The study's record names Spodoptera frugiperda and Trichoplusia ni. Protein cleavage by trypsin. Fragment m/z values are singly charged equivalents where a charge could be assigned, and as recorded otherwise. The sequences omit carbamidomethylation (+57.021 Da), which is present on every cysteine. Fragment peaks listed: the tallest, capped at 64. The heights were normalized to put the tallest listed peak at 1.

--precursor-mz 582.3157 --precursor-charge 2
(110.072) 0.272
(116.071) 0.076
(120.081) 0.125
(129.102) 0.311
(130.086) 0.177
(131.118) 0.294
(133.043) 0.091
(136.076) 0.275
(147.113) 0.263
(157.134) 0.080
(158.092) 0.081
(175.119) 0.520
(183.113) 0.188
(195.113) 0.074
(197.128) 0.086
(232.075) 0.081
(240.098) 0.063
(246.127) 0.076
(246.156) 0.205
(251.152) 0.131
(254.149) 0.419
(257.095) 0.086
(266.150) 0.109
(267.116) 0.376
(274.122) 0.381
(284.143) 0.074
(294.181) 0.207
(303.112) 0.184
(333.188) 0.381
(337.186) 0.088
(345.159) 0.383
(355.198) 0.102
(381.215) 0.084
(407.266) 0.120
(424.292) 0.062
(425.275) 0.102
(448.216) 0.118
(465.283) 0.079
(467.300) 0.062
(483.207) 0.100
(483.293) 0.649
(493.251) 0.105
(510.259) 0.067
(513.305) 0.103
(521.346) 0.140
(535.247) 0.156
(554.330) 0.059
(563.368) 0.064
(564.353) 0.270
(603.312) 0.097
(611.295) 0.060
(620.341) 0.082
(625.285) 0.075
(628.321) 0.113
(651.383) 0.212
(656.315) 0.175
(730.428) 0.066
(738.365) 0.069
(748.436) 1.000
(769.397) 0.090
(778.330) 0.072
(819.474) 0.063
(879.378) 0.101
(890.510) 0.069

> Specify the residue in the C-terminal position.
Lysine, written K.

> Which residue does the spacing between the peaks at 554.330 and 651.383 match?
A residue mass of 97.053, that of proline (P), matches the observed gap of 97.053.

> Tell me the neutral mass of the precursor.
Result 1162.617 Da; calc: (m/z − 1.00728) × 2.

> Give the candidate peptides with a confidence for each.
LCAAPPAPPAAK, 99%

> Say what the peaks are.
y1-H2O	129.102
y1-NH3	130.086
immonium C(cam)	133.043
y1	147.113
a2	246.127
APP internal	266.150
b2	274.122
CAA internal	303.112
AAPP internal	337.186
b3	345.159
y5	483.293
y6	554.330
y7	651.383
y8	748.436
y9	819.474
y10	890.510

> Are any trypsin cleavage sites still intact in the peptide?
Zero.

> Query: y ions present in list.
y1, y5, y6, y7, y8, y9 and y10.

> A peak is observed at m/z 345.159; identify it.
m/z 345.159, ion b3, the first 3 residues (LCA), charge 1+.

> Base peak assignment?
You are looking at y8 at m/z 748.436, which corresponds to the last 8 residues (PPAPPAAK), charge 1+.